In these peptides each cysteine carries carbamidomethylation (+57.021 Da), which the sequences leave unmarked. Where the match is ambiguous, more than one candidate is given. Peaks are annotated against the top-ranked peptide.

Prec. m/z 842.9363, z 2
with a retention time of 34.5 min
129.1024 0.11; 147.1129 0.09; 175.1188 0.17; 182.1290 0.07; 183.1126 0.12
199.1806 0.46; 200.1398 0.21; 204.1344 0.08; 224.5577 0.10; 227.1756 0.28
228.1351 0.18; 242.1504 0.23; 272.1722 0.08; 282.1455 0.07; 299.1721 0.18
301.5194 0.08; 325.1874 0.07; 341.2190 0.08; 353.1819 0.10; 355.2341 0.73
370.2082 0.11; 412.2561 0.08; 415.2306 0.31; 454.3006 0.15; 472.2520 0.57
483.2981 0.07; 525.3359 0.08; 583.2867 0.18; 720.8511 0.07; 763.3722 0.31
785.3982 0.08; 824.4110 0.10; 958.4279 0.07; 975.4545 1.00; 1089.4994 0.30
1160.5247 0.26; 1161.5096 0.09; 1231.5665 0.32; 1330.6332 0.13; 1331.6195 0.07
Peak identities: no ion series assigned
Match: unknown
Observed mass: 1683.858 Da

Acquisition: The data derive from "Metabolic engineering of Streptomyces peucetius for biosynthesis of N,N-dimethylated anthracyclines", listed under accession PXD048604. Sample organism: Streptomyces peucetius subsp. caesius. Digested with trypsin. Spectra were acquired by HCD fragmentation; the instrument was Q Exactive HF.